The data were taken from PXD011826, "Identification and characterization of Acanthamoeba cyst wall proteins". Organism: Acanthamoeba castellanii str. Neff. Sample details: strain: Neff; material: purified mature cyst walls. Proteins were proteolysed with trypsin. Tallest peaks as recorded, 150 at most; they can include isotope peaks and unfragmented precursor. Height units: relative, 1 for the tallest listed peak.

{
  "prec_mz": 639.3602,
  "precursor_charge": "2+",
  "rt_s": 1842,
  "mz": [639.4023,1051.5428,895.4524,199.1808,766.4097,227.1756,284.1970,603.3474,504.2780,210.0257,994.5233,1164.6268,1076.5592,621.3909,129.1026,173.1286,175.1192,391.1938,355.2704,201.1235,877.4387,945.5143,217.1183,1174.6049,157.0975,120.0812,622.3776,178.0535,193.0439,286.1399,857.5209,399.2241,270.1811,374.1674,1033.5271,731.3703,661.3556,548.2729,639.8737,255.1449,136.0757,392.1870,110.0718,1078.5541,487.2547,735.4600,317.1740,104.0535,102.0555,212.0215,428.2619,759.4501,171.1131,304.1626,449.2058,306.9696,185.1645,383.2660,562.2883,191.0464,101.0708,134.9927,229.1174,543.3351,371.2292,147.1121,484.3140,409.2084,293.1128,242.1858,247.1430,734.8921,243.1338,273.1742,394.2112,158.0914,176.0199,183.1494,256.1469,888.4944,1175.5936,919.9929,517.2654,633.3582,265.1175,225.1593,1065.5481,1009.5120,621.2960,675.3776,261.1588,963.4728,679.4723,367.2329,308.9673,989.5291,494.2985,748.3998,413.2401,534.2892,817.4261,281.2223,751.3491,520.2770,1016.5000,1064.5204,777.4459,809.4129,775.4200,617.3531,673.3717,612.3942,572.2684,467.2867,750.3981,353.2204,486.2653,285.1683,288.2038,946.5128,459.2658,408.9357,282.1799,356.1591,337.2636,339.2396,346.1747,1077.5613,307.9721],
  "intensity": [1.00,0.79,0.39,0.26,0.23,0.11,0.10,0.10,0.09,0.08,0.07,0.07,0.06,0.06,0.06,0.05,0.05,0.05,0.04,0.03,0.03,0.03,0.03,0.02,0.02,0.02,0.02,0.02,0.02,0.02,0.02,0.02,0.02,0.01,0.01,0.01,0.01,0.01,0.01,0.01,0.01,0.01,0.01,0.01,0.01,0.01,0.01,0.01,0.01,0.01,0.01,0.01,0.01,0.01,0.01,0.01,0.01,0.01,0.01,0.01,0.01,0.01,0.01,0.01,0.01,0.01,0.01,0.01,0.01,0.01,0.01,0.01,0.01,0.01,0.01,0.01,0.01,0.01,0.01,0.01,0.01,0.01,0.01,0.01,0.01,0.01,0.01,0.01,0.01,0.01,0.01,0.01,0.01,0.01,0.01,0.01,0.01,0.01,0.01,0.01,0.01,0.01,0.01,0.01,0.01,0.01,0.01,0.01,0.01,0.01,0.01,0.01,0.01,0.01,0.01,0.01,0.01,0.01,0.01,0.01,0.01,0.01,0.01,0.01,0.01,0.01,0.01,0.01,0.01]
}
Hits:
  LLGVEYVISER (99%)
Modifications: none
Chemical formula: C58H96N14O18
Precursor error: +2.5 ppm
Backbone bonds with an ion: 10 of 10
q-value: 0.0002
Organism: Acanthamoeba castellanii
Precursor neutral mass: 1276.706 Da
Labelled peaks: {"1051.5428": "y(9)", "895.4524": "y(7)", "199.1808": "a(2)", "766.4097": "y(6)", "227.1756": "b(2)", "284.1970": "b(3)", "603.3474": "y(5)", "504.2780": "y(4)", "994.5233": "y(8)", "1164.6268": "y(10)", "129.1026": "int(GV-CO)", "173.1286": "int(IS-CO)", "175.1192": "y(1)", "391.1938": "y(3)", "355.2704": "a(4)", "201.1235": "int(IS)", "877.4387": "y(7)-H2O", "157.0975": "int(GV)", "286.1399": "int(GVE)", "399.2241": "int(LGVE)", "270.1811": "int(LGV)", "374.1674": "y(3)-NH3", "1033.5271": "y(9)-H2O", "136.0757": "immonium Y", "487.2547": "y(4)-NH3", "102.0555": "immonium E", "171.1131": "int(LG)", "304.1626": "y(2)", "449.2058": "int(GVEY)", "383.2660": "b(4)", "229.1174": "int(VE)", "293.1128": "int(EY)", "158.0914": "y(1)-NH3", "517.2654": "y(9)-H2O^2", "265.1175": "int(EY-CO)", "675.3776": "b(6)", "494.2985": "b(5)-H2O", "748.3998": "y(6)-H2O", "486.2653": "y(4)-H2O"}